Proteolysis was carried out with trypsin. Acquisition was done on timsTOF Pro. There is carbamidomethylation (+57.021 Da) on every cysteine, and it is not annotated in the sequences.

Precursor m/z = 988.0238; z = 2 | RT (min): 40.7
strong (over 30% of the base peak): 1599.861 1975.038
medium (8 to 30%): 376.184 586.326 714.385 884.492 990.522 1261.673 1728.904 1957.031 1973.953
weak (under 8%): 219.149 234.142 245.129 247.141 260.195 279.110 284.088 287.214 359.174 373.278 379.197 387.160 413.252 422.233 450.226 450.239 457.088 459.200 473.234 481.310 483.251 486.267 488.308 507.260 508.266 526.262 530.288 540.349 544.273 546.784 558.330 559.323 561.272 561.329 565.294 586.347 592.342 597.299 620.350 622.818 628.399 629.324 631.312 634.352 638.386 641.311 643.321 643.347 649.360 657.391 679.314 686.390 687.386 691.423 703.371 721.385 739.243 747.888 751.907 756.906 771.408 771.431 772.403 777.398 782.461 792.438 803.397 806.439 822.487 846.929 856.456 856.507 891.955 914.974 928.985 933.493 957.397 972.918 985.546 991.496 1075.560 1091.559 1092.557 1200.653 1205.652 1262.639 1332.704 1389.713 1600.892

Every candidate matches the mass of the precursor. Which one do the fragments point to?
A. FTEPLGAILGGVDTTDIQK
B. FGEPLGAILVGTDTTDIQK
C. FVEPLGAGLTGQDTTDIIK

C
b and y ions matched in the spectrum: 0 for A, 1 for B and 21 for C.

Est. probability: 0.99
Marked peaks: 260.195 (y2+), 373.278 (y3+), 488.308 (y4+), 933.493 (y8+), 990.522 (y9+), 1091.559 (y10+), 1261.673 (y12+), 1332.704 (y13+), 1389.713 (y14+), 751.907 (y15++), 1599.861 (y16+), 1728.904 (y17+), 247.141 (b2+), 376.184 (b3+), 473.234 (b4+), 586.326 (b5+), 643.347 (b6+), 714.385 (b7+), 771.408 (b8+), 884.492 (b9+), 985.546 (b10+), 622.818 (y12-NH3++), 856.456 (y17-NH3++), 219.149 (a2+), 558.330 (a5+), 686.390 (a7+), 1975.038 (precursor+), 1092.557 (y10+ isotope)